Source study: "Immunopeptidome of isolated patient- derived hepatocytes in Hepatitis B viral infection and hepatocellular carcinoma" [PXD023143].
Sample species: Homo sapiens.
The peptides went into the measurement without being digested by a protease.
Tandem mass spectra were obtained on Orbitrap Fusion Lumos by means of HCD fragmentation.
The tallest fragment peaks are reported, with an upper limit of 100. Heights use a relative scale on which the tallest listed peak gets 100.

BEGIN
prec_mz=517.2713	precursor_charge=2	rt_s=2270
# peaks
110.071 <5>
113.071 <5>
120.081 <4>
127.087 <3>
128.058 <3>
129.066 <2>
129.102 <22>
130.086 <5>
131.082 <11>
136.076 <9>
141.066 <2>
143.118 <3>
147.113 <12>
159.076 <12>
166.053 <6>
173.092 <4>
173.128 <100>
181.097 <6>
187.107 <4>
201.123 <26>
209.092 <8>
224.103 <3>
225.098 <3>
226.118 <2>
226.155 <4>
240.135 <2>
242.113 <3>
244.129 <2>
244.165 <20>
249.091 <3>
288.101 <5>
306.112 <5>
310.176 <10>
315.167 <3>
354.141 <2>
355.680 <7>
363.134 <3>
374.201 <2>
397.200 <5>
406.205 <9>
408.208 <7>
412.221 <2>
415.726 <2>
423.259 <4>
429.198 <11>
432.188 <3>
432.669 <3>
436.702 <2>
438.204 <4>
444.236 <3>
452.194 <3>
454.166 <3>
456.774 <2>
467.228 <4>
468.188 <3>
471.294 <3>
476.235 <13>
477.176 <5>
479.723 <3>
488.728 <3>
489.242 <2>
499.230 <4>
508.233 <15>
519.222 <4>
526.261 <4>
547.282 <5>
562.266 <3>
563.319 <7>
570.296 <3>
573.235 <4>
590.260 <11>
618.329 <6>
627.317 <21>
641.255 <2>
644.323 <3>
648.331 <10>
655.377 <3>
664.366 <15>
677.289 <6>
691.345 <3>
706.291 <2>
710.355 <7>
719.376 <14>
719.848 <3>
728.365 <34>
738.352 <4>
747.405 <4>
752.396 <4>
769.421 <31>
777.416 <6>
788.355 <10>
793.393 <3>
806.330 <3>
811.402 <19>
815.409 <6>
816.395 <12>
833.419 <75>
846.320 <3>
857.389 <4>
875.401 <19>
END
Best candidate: TVNTM[Oxidation]NLPK
Chance of being right: 0.99
Close rivals: none close
Mods: oxidation on M5
Chemical formula: C43H76N12O15S
Bond coverage: 7 of 8
Protein match: Lymphocyte antigen 96 (LY96, Q9Y6Y9)
Taxon: Homo sapiens
Order not shown by the fragments: T1-V2
Annotated peaks:
147.11 → y1
244.17 → y2
471.29 → y4
618.33 → y5
719.38 → y6
833.42 → y7
201.12 → b2
315.17 → b3
677.29 → b6
129.10 → y1-H2O
130.09 → y1-NH3
226.16 → y2-H2O
655.38 → y6-CH4SO
769.42 → y7-CH4SO
815.41 → y7-H2O
816.40 → y7-NH3
408.21 → y7-H2O 2+
173.13 → a2
363.13 → int(NTM[Oxidation])
477.18 → int(NTM[Oxidation]N)